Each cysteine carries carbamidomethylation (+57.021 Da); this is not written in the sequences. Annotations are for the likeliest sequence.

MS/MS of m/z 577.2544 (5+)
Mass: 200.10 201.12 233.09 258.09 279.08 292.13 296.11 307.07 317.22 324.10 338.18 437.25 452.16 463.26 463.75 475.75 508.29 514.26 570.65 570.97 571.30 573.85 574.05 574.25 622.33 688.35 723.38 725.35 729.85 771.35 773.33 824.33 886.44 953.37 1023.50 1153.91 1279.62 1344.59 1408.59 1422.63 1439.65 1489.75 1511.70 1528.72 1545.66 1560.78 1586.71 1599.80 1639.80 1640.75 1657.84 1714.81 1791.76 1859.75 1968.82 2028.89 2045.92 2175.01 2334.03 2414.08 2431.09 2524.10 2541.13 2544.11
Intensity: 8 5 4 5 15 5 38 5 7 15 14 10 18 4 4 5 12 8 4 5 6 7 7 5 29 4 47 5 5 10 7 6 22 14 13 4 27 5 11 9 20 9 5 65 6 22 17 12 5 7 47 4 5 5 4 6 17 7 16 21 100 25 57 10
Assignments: int PC (258.09) | int YQ (292.13) | a2 (296.11) | b2 (324.10) | y2 (338.18) | y3 (437.25) | b3 (452.16) | y4 (508.29) | prec-NH3^5 (573.85) | prec-NH3^5 iso1 (574.05) | prec-NH3^5 iso2 (574.25) | y5 (622.33) | y6 (723.38) | y18+++ (725.35) | y7 (886.44) | y8 (1023.50) | y11 (1279.62) | y12-NH3 (1422.63) | y12 (1439.65) | y13 (1586.71) | y14 (1714.81) | b15 (1859.75) | y17-NH3 (2028.89) | y17 (2045.92) | y19 (2334.03) | y20-NH3 (2414.08) | y20 (2431.09) | y21-H2O (2541.13)
Assignment: CYQPCKDSEKFCAGQHYTNAVYR
Assignment confidence: confident, 99%
Elemental formula: C123H180N36O39S3 | Mass error: -0.5 ppm | Bonds covered: 16 of 22 | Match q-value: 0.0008 | From protein: Uncharacterized protein (NEMVEDRAFT_v1g243529, A7S8B2) | Organism: Nematostella vectensis

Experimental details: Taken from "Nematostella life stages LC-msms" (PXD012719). Taxon: Nematostella vectensis. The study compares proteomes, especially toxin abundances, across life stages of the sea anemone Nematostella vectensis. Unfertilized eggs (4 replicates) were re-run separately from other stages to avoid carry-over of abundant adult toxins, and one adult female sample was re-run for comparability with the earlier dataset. The digestion used trypsin. These spectra were measured on Q Exactive. The peak lists were processed by MaxQuant, which moves fragments of known charge to their 1+ m/z.